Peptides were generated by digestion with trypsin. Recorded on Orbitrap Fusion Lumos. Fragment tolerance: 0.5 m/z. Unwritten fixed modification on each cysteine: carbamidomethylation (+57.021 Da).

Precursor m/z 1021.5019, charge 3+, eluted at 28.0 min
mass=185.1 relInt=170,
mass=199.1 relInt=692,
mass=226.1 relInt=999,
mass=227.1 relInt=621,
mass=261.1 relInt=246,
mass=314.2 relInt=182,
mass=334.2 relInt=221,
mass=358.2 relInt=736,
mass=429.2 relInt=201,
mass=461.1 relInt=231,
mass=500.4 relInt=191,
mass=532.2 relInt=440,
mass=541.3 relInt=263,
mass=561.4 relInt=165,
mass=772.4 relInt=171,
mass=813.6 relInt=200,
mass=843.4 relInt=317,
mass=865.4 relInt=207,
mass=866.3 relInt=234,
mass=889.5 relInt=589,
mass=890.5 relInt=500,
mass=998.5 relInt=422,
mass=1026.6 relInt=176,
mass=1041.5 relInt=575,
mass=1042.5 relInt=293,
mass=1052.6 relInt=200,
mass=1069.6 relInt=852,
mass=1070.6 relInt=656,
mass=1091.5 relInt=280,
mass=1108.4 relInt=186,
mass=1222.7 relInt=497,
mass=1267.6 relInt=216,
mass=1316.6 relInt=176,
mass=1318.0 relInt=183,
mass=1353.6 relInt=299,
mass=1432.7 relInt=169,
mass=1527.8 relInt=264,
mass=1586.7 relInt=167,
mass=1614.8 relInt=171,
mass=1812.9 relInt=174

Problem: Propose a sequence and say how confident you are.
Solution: LLSVERDANAPTMESPEPVHPSFEAPKN, firm

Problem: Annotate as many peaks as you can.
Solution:
* 199.1 = a2
* 261.1 = y2
* 314.2 = b3
* 358.2 = y3
* 429.2 = y4
* 541.3 = y5-NH3
* 813.6 = b7
* 889.5 = y8
* 998.5 = b9
* 1026.6 = y9
* 1041.5 = a10
* 1052.6 = b10-NH3
* 1069.6 = b10
* 1070.6 = b10 isotope
* 1108.4 = y10-NH3
* 1222.7 = y11
* 1267.6 = b12
* 1316.6 = y24-H2O++
* 1318.0 = b24++
* 1353.6 = b25++
* 1527.8 = b14
* 1614.8 = b15

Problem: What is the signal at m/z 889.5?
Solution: The m/z 889.5 peak is y8, meaning the last 8 residues (PSFEAPKN), charge 1+.

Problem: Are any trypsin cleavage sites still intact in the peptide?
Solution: 2 in total, after R6 and K27.

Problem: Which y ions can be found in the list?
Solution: y2, y3, y4, y8, y9 and y11.